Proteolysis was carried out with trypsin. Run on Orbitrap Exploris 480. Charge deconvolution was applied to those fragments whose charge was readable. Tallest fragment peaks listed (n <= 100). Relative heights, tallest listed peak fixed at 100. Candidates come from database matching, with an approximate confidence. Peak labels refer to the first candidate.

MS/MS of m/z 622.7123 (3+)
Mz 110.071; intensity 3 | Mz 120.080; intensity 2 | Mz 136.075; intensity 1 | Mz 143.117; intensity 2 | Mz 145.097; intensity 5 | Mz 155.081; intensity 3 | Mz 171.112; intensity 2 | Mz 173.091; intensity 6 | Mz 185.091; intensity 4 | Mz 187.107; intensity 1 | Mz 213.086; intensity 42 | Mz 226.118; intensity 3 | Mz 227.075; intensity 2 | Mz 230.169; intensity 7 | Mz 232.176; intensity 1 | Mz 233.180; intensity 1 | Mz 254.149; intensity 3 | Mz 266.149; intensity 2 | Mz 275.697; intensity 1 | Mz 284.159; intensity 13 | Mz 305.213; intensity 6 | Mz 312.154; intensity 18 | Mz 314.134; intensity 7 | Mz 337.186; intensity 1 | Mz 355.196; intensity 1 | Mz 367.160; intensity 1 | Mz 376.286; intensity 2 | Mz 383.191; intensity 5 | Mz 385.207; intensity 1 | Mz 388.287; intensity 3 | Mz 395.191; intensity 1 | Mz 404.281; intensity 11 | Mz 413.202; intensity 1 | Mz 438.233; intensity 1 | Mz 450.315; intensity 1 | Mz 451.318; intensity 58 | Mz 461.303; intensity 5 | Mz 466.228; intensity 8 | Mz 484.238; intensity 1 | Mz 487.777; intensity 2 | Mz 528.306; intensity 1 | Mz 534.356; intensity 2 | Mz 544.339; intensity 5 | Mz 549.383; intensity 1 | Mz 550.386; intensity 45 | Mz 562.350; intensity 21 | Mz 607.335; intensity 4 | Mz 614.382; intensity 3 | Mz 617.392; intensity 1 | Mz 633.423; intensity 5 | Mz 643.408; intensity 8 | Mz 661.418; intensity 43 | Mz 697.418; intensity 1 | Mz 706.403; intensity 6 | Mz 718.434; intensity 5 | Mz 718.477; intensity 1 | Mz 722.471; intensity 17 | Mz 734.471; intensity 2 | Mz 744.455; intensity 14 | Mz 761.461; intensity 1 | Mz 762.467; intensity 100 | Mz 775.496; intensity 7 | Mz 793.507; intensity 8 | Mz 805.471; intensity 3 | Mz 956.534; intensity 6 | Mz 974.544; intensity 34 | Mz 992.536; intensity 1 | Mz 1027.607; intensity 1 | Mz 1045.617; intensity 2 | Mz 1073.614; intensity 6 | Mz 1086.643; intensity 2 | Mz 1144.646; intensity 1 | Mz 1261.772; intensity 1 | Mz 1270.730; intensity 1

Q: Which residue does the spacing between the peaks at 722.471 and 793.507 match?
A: The gap is 71.036, which matches alanine (A), residue mass 71.037.

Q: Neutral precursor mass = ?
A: Multiplying (m/z − 1.00728) by 3 gives a neutral mass of 1865.115 Da.

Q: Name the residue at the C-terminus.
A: That is lysine (K).

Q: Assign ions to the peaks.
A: 451.32 [y1], 550.39 [y2], 275.70 [y2^2+], 722.47 [y4], 793.51 [y5], 404.28 [b1], 461.30 [b2], 562.35 [b3], 661.42 [b4], 762.47 [b5], 974.54 [b7], 1073.61 [b8], 1144.65 [b9], 775.50 [y5-18], 1086.64 [y8-18], 544.34 [b3-18], 643.41 [b4-18], 744.46 [b5-18], 956.53 [b7-18], 376.29 [a1], 534.36 [a3], 633.42 [a4], 734.47 [a5], 1045.62 [a8], 143.12 [int(VA-28)], 145.10 [int(AT-28)], 155.08 [int(AT-18)], 171.11 [int(VA)], 173.09 [int(AT)], 185.09 [int(PD-28)], 213.09 [int(PD)], 312.15 [int(PDV)], 314.13 [int(TPD)], 383.19 [int(PDVA)], 413.20 [int(VTPD)], 484.24 [int(PDVAT)], 305.21 [whole tag]

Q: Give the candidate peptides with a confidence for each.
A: (+304.21)-VGTVTPDVATAVK(+304.21)
Reliability: very high, 99%

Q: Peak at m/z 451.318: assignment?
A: mz=451.318; ion=y1; description=the last residue (K), charge 1+